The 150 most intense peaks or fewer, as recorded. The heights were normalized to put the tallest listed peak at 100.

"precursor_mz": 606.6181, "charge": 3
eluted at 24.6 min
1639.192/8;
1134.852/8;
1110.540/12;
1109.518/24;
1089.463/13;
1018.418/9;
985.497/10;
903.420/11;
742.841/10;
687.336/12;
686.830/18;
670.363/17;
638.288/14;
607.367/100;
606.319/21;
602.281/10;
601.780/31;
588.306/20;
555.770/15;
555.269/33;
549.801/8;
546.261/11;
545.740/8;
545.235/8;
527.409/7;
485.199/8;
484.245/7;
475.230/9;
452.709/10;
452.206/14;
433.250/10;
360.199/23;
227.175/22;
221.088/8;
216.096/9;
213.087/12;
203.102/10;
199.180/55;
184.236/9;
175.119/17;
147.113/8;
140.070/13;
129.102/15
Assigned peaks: 175.119 y1 +R | 360.199 y3 +GQ | 475.230 y4 +D | 638.288 y5 +Y | 452.206 y7 2+ +HQ | 1018.418 y8 +D | 1089.463 y9 +A | 545.235 y9 2+ | 601.780 y10 2+ +I | 686.830 y12 2+ +GI | 213.087 b2-H2O | 485.199 b5-H2O | 203.102 a2 | 452.709 y7 2+ M+1 | 545.740 y9 2+ M+1 | 602.281 y10 2+ M+1 | 687.336 y12 2+ M+1
Suggested sequence: ETSQGIIADHQYDGQR
Confidence: 0.99
Modifications: none | Elemental formula: C75H116N24O29 | Calculated monoisotopic mass: 1816.8340 Da | Precursor error: -0.8 ppm | Bond coverage: 9 of 15 | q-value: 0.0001

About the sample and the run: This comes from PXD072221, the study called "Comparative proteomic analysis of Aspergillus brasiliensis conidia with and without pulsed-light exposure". The specimen is from Aspergillus brasiliensis CBS 101740. Conditions of this sample: strain: CBS 101740; material: conidia; treatment: pulsed light; dose: 1.24 J/cm2. For digestion, trypsin was used. Spectrometer: Q Exactive HF.